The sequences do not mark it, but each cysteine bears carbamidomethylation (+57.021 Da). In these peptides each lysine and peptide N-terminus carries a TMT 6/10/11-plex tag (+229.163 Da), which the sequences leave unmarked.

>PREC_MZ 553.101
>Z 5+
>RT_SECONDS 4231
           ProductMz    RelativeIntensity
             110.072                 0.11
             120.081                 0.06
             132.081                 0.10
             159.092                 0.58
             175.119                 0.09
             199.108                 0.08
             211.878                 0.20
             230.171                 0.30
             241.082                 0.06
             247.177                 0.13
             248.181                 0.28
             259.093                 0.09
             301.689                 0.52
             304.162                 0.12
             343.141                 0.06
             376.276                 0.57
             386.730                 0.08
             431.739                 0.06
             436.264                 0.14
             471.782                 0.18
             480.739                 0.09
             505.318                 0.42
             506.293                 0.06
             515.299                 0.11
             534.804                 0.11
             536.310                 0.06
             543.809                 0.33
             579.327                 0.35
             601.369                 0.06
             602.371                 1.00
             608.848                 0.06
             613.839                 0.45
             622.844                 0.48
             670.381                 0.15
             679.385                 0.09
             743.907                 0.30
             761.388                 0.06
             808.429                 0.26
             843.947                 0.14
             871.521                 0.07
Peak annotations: y1 at 376.276 | y2 at 505.318 | y3 at 602.371 | y3 2+ at 301.689 | b5 2+ at 386.730 | b6 at 871.521 | b6 2+ at 436.264 | b7 2+ at 471.782 | b8 2+ at 515.299 | b9 2+ at 543.809 | b10 2+ at 579.327 | b11 2+ at 622.844 | b12 2+ at 679.385 | b13 2+ at 743.907 | b14 2+ at 808.429 | b15 2+ at 843.947 | b8-H2O 2+ at 506.293 | b9-H2O 2+ at 534.804 | b11-H2O 2+ at 613.839 | b12-H2O 2+ at 670.381 | int(EE-H2O) at 241.082 | int(EE) at 259.093 | immonium W at 159.092 | cleaved tag at 230.171
Call: RVDTAVASGASLEEAWSSIPEK, secure, 99%
PTMs: only the fixed ones
Formula: C115[13C]8H199N29[15N]2O40
Calculated monoisotopic mass: 2760.4700 Da
Matched intensity: 81%
Cleavages seen: 14 of 21
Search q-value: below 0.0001
Protein: Photosystem II CP47 reaction center protein (psbB, P31094)
Protein positions: 287-308
Observed mass: 2760.469 Da

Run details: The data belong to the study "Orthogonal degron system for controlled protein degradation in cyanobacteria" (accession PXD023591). Sample: Synechococcus elongatus PCC 7942 = FACHB-805. Sample conditions: strain: PCC 7942; method: TMT labelling, nanoLC-MS/MS Q Exactive HF-X, HCD DDA; mixed conditions: uninduced, 2 h induced, 4 h induced degron system (3 replicates each). Digestion: trypsin.